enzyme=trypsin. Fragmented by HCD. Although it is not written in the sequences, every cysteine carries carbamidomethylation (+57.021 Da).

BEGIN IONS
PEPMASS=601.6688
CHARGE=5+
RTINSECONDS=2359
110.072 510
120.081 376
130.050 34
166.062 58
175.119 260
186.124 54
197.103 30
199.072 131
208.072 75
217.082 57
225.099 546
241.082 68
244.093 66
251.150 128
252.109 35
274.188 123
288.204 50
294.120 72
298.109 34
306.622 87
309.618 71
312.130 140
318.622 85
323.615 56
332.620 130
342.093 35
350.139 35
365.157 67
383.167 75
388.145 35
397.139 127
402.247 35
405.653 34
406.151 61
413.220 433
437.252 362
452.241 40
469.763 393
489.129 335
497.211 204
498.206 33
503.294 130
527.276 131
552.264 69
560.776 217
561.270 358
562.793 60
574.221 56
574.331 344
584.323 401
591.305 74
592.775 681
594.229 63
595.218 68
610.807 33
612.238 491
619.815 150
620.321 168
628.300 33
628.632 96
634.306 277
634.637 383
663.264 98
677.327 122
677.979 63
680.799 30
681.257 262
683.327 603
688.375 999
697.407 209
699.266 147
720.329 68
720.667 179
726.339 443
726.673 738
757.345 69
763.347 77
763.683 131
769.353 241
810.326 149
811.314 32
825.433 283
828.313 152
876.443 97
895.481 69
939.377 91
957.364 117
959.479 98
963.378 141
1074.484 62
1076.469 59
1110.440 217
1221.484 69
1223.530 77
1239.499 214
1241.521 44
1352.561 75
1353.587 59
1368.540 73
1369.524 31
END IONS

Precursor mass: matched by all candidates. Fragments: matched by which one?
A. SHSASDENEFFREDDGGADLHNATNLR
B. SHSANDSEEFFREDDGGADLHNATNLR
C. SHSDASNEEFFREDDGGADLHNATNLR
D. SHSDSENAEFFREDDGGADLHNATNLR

The peptide is SHSANDSEEFFREDDGGADLHNATNLR (B).

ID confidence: confident, 99%
Fragment ions: 110.072 -> immonium H; 120.081 -> immonium F; 175.119 -> y1; 197.103 -> a2; 199.072 -> int SE-H2O; 217.082 -> int SE; 225.099 -> b2; 244.093 -> int GAD; 251.150 -> int LH; 252.109 -> int HN; 288.204 -> y2; 294.120 -> b3-H2O; 298.109 -> b6-NH3 2+; 306.622 -> b6 2+; 312.130 -> b3; 350.139 -> b7 2+; 365.157 -> b4-H2O; 383.167 -> b4; 388.145 -> int SAND; 402.247 -> y3; 405.653 -> b8-H2O 2+; 406.151 -> b8-NH3 2+; 413.220 -> y7 2+; 469.763 -> y8 2+; 497.211 -> b5; 503.294 -> y4; 527.276 -> y9 2+; 562.793 -> y10 2+; 574.331 -> y5; 591.305 -> y11 2+; 594.229 -> b6-H2O; 610.807 -> y12-H2O 2+; 612.238 -> b6; 619.815 -> y12 2+; 620.321 -> y12 2+ iso1; 634.306 -> y17 3+; 634.637 -> y17 3+ iso1; 677.327 -> y13 2+; 681.257 -> b7-H2O; 683.327 -> y18 3+; 688.375 -> y6; 699.266 -> b7; 726.339 -> y19 3+; 726.673 -> y19 3+ iso1; 769.353 -> y20 3+; 825.433 -> y7; 828.313 -> b8; 957.364 -> b9